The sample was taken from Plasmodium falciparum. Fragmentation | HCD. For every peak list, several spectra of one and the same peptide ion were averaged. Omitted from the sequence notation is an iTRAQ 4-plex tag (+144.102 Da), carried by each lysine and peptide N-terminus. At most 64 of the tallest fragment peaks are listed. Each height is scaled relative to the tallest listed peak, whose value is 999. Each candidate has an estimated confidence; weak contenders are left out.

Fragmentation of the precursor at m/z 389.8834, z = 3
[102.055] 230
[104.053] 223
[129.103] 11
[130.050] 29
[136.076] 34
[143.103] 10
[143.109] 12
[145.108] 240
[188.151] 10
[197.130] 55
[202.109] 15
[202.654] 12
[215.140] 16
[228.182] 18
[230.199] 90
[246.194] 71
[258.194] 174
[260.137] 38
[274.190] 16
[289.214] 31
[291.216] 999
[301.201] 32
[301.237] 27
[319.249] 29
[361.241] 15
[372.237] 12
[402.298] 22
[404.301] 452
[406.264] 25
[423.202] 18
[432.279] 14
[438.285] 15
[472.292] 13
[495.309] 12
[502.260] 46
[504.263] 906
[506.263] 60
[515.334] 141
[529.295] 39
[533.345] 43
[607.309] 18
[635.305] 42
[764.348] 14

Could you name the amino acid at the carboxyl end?
Lysine, symbol K.

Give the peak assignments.
102.06 immonium E, 104.05 immonium M, 145.11 tag ion, 202.65 y2++, 230.20 a1, 258.19 b1, 274.19 y1-NH3, 291.22 y1, 361.24 a2, 404.30 y2, 504.26 b3, 515.33 y3-H2O, 533.35 y3, 607.31 a4, 635.31 b4, 764.35 b5

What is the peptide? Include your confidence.
1. LMDMELK, 99%